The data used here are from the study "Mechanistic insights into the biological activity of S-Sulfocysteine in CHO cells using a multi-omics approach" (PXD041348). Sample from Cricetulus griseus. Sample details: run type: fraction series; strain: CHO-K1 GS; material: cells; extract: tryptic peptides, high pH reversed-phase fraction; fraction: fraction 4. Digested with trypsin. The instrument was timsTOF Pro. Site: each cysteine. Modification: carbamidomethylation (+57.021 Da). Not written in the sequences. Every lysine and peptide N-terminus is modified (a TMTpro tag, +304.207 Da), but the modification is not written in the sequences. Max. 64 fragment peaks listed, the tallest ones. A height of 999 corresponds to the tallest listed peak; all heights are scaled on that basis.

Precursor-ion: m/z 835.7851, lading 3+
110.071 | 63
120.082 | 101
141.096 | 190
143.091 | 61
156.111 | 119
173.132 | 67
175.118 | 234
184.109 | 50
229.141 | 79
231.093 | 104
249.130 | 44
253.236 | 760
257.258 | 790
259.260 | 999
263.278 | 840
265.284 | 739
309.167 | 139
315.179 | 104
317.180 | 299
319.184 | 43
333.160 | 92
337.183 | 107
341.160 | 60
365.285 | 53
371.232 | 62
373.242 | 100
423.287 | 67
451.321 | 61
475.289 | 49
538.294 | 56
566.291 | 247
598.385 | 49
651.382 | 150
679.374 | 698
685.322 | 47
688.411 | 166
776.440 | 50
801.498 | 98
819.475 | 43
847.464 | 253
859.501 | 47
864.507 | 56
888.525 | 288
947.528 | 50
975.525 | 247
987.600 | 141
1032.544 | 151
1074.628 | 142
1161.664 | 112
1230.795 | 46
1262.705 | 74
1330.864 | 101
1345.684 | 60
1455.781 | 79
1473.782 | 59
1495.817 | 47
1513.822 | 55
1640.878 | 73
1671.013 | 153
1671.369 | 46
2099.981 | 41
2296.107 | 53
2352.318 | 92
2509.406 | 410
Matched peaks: 175.118 is y(1), 538.294 is a(2), 566.291 is b(2), 651.382 is a(3), 679.374 is b(3), 688.411 is y(5), 801.498 is y(6), 819.475 is a(5), 847.464 is b(5), 888.525 is y(7), 947.528 is a(6), 975.525 is b(6), 987.600 is y(8), 1032.544 is b(7), 1074.628 is y(9), 1161.664 is y(10), 1262.705 is y(11), 1455.781 is y(13)-H2O, 1473.782 is y(13), 1640.878 is y(15)-H2O
Putative peptide: TCLPAQGPNTSSVSLWTILR
Match confidence: firm
Modifications: only the fixed ones
From protein: Oxysterol-binding protein (Osbpl3, A0A8C2MEM6)
Taxon: Cricetulus griseus
Precursor neutral mass: 2504.333 Da